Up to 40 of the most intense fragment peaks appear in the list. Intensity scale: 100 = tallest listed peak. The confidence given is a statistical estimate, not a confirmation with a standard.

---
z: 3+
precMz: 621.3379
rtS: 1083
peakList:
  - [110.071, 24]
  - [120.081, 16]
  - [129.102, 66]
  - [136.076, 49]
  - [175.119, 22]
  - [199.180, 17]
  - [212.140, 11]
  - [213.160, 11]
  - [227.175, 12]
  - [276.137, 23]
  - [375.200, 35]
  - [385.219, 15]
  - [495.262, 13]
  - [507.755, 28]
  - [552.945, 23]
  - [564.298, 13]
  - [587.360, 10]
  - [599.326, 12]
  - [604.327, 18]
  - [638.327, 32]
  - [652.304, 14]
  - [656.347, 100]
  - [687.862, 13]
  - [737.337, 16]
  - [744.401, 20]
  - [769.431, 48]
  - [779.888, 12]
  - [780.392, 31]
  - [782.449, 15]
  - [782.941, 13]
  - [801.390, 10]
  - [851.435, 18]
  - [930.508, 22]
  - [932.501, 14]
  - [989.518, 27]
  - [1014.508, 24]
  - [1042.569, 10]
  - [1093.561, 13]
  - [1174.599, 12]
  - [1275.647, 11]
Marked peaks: 110.071 immonium H | 136.076 immonium Y | 175.119 y1 | 212.140 b2-CH4SO | 213.160 VL internal | 276.137 b2 | 385.219 y7++ | 495.262 y9++ | 587.360 b5 | 599.326 y5 | 638.327 y13++ | 656.347 y6 | 687.862 y14++ | 769.431 y7 | 930.508 b10 | 932.501 y8 | 989.518 y9 | 1174.599 y12 | 1275.647 y13
Likeliest peptide: M(+15.99)KVLVTGGAGYIGSHTVR (99%)
PTMs: oxidation on M1
Elemental formula: C81H136N24O24S
Calculated mass: 1860.9880 Da
Matched intensity: 52%
Backbone bonds with an ion: 10 of 17
Source protein: UDP-glucose 4-epimerase (Amuc_1125, B2UR66)
Protein positions: 1-18
Species: Akkermansia muciniphila
Order not shown by the fragments: M1-K2, V3-L4, G7-A9, S14-V17

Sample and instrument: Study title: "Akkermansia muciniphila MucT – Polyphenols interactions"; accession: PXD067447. The sample material stems from Akkermansia muciniphila ATCC BAA-835. The sample: strain: MucT (ATCC BAA-835); material: cells; medium: basal medium; treatment: vehicle control; time: 21 h. The protease used was trypsin. The mass spectrometer used was Orbitrap Exploris 480, with HCD as the fragmentation method.